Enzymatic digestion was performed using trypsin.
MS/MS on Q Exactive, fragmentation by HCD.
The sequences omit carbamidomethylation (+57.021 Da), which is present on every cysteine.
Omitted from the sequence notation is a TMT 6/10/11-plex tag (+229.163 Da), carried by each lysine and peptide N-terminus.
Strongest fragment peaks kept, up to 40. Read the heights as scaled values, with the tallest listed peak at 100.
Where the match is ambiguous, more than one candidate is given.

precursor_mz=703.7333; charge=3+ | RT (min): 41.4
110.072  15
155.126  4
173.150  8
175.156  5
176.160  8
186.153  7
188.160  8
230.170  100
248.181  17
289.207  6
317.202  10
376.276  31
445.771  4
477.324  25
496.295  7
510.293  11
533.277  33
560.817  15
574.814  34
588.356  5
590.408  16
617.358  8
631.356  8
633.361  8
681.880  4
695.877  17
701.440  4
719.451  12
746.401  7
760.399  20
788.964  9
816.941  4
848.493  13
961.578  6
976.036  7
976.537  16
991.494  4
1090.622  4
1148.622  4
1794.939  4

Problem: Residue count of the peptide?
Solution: Number of residues: 12.

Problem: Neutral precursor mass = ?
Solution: Multiplying (m/z − 1.00728) by 3 gives a neutral mass of 2108.178 Da.

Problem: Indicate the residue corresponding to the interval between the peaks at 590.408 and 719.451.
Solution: A residue mass of 129.043, that of glutamate (E), matches the observed gap of 129.043.

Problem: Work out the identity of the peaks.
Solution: [(230.170, "cleaved tag"), (574.814, "b6 2+"), (533.277, "b3"), (376.276, "y1"), (477.324, "y2"), (760.399, "b9 2+"), (695.877, "b8 2+"), (590.408, "y3"), (848.493, "y5"), (719.451, "y4"), (510.293, "b5 2+"), (317.202, "b1"), (788.964, "y9 2+"), (631.356, "b7 2+"), (961.578, "y6"), (289.207, "a1"), (1148.622, "b6"), (445.771, "b4 2+"), (701.440, "y4-H2O"), (816.941, "b10 2+"), (1090.622, "y7")]

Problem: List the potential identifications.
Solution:
  STDKEEIEELTK: almost certain, 99%